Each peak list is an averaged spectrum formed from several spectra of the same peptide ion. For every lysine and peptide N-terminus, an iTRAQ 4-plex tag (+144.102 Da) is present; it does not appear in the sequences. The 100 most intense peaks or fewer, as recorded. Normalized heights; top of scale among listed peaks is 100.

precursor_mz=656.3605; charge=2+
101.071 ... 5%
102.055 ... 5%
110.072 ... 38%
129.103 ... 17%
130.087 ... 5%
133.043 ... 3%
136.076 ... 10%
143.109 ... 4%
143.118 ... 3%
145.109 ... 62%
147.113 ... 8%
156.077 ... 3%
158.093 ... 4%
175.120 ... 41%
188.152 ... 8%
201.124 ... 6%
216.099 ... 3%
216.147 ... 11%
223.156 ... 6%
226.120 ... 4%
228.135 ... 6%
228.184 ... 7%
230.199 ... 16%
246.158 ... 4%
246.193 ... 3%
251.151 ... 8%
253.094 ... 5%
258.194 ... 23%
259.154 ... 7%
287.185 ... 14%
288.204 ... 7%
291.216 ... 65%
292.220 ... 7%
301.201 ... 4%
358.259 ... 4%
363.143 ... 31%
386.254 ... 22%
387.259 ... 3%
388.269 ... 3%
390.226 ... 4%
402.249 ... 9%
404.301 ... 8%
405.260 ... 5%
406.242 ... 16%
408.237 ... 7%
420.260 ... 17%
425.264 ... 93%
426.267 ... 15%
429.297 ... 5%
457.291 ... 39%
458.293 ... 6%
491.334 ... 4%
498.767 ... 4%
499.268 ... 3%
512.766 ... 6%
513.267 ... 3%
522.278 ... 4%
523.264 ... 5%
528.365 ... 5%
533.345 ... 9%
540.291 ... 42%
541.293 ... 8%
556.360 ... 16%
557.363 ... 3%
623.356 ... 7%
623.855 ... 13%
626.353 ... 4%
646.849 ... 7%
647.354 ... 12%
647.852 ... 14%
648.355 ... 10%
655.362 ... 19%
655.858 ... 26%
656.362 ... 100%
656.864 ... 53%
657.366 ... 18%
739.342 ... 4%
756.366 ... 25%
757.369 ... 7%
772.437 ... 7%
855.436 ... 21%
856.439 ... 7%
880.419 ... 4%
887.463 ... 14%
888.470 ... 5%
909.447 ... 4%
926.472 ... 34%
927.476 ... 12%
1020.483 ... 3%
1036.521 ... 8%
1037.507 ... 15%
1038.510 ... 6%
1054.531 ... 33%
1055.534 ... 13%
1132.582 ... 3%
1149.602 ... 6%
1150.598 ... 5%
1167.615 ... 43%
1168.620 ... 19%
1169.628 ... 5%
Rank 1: LQAVTDDHIR (prob. 0.99)
Modified residues: only the fixed ones; Elemental formula: C53[13C]3H94N17[15N]O18; Backbone bonds with an ion: 8 of 9; Stretches of unproven order: T5-D6
Matched peaks: 101.071 = immonium Q; 110.072 = immonium H; 145.109 = cleaved tag; 158.093 = y1-NH3; 175.120 = y1; 201.124 = int VT; 223.156 = int HI-CO; 230.199 = a1; 251.151 = int HI; 253.094 = int DH; 258.194 = b1; 288.204 = y2; 358.259 = a2; 386.254 = b2; 387.259 = b2 iso1; 408.237 = y3-NH3; 425.264 = y3; 426.267 = y3 iso1; 429.297 = a3; 457.291 = b3; 458.293 = b3 iso1; 512.766 = b8^2; 513.267 = b8^2 iso1; 522.278 = y4-H2O; 523.264 = y4-NH3; 528.365 = a4; 540.291 = y4; 541.293 = y4 iso1; 556.360 = b4; 557.363 = b4 iso1; 647.354 = prec-H2O^2; 647.852 = prec-NH3^2; 648.355 = prec-NH3^2 iso1; 656.362 = prec^2; 656.864 = prec^2 iso1; 657.366 = prec^2 iso2; 739.342 = y6-NH3; 756.366 = y6; 757.369 = y6 iso1; 772.437 = b6; 855.436 = y7; 856.439 = y7 iso1; 887.463 = b7; 888.470 = b7 iso1; 909.447 = y8-NH3; 926.472 = y8; 927.476 = y8 iso1; 1036.521 = y9-H2O; 1037.507 = y9-NH3; 1038.510 = y9-NH3 iso1; 1054.531 = y9; 1055.534 = y9 iso1

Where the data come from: The sample material stems from Plasmodium falciparum. Which fragmentation method? HCD.